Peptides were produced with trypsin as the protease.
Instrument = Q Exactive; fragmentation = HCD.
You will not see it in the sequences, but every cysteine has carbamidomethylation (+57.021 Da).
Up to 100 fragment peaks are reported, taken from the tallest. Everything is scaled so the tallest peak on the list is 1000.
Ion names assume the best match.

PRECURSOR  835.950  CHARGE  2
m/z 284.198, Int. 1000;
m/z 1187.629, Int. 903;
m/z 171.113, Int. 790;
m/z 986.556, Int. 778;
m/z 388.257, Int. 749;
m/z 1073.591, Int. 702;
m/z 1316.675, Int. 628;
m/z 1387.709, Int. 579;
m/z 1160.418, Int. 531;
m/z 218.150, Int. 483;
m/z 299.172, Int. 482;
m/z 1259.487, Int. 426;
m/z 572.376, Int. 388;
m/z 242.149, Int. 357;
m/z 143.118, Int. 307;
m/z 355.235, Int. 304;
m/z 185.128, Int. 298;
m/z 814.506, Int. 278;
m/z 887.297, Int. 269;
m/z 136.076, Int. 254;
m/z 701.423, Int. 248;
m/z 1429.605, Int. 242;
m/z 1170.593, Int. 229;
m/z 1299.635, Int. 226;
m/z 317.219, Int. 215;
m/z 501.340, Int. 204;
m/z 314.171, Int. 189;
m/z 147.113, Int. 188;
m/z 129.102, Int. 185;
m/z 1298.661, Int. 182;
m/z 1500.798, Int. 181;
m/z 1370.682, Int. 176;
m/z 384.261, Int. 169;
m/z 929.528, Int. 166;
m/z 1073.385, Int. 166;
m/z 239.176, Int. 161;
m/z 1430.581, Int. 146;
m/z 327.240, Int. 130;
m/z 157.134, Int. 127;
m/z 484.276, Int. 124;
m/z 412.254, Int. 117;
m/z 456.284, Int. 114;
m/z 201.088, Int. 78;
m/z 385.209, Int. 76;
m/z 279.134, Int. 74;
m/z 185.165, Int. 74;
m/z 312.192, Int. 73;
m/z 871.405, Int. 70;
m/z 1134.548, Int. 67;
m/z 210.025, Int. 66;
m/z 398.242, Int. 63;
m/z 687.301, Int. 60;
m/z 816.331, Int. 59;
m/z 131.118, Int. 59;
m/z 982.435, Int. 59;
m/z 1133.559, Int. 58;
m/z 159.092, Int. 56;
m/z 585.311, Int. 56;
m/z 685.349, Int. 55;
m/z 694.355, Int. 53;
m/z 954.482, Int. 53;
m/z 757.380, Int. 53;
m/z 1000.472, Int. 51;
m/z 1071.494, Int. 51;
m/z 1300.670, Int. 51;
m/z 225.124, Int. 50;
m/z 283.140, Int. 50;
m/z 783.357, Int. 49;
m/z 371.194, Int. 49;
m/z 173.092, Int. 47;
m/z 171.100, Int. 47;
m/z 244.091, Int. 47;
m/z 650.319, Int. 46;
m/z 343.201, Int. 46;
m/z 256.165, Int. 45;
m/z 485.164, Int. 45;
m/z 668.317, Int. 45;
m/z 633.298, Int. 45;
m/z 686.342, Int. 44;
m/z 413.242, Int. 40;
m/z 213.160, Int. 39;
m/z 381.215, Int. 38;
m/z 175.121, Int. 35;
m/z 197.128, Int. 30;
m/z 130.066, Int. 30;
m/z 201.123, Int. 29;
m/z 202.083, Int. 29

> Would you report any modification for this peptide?
None to report.

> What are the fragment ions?
y1-H2O 129.102, a2 143.118, y1 147.113, internal-LA-CO 157.134, b2 171.113, internal-AE-CO 173.092, internal-LA 185.128, internal-VL-CO 185.165, internal-AE 201.088, y2-NH3 201.123, internal-NS 202.083, internal-VL 213.160, y2 218.150, internal-AVA 242.149, internal-EN 244.091, internal-AIA 256.165, b3 284.198, internal-LAE 314.171, y3 317.219, a4 327.240, b4 355.235, internal-EAIA 385.209, y4 388.257, internal-VLAE 413.242, a5 456.284, b5 484.276, y5 501.340, y6 572.376, y12-H2O^2 585.311, b7 685.349, y14^2 694.355, y7 701.423, y8 814.506, y9 929.528, y10 986.556, y11 1073.591, y12-NH3 1170.593, y12 1187.629, y13-H2O 1298.661, y13-NH3 1299.635, y13 1316.675, y14-NH3 1370.682, y14 1387.709, y15 1500.798

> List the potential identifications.
AVLAENSGDLEAIAVAK
Certainty: 99%

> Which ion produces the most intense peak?
It is b3 at m/z 284.198: the first 3 residues (AVL), charge 1+.